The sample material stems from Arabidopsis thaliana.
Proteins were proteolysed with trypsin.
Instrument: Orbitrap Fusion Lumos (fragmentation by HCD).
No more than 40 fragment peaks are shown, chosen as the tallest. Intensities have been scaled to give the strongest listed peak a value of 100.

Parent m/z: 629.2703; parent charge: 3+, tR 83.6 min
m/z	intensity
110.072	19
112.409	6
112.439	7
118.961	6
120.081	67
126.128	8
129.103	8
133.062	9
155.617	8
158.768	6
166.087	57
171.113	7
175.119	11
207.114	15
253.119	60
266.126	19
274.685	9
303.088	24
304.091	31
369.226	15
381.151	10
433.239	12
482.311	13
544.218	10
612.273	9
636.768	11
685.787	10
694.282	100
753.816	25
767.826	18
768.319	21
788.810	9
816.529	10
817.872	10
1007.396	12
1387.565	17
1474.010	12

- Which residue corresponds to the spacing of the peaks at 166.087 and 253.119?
  Observed difference: 87.032. Matching residue: serine (S). Residue mass: 87.032.

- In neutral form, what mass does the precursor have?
  A neutral mass of 1884.789 Da follows from (m/z − 1.00728) × 3.

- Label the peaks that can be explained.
  166.087 (y1 +F), 253.119 (y2 +S), 266.126 (b3 +AGH), 381.151 (b4 +D), 544.218 (b5 +Y), 636.768 (b12++), 1387.565 (b13 +D), 694.282 (b13++), 110.072 (immonium H), 120.081 (immonium F)

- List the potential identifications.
  AGHDYDGGRDLDDFVSF [high, 99%]

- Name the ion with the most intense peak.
  m/z 694.282 is identified as b13++, representing the first 13 residues (AGHDYDGGRDLDD), charge 2+.

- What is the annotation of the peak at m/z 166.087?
  The signal at m/z 166.087 is annotated y1: the last residue (F), charge 1+.

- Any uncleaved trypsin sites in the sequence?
  Count: 1. Location: after R9.

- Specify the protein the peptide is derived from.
  Protein disulfide-isomerase like 2-1 (PDIL2-1, O22263), residues 228 to 244; it is shared, with other genes numbering 3.